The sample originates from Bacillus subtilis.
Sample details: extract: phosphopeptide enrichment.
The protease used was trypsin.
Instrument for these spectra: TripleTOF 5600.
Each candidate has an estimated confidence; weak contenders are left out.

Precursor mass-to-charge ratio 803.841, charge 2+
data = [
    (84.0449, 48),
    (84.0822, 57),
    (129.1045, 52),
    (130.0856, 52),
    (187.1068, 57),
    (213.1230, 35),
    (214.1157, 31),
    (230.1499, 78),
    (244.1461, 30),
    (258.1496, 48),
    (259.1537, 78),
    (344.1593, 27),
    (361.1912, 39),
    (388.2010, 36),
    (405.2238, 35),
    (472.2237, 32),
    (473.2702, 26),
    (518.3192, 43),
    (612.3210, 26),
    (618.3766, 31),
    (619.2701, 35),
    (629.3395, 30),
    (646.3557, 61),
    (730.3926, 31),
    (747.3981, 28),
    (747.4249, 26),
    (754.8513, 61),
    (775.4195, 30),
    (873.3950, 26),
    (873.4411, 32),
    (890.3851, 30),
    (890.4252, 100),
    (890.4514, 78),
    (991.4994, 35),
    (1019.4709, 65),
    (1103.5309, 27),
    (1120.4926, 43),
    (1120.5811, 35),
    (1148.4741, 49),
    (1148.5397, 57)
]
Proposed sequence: RFTIQEDEEMT[Phospho]K
How sure: 0.99
Next best: none
Modified residues: phosphorylation on T11 | Molecular formula: C64H104N17O27PS | Calculated mass: 1605.6746 Da | Matched intensity: 43% | Cleavages seen: 6 of 11 | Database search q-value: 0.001 | Source protein: Serine/threonine-protein kinase PrkC (prkC, O34507) | Residues the ladder does not order: R1-T3, I4-Q5, M10-K12
Fragment matches: 84.0449 immonium E-18 | 130.0856 y1-17 | 230.1499 y2-98 | 361.1912 y3-98 | 388.2010 b6(2+) | 405.2238 b3 | 619.2701 y5-98 | 629.3395 b5-17 | 646.3557 b5 | 754.8513 precursor-98(2+) | 775.4195 b6 | 873.3950 b7-17 | 890.4252 b7 | 1019.4709 b8 | 1148.5397 b9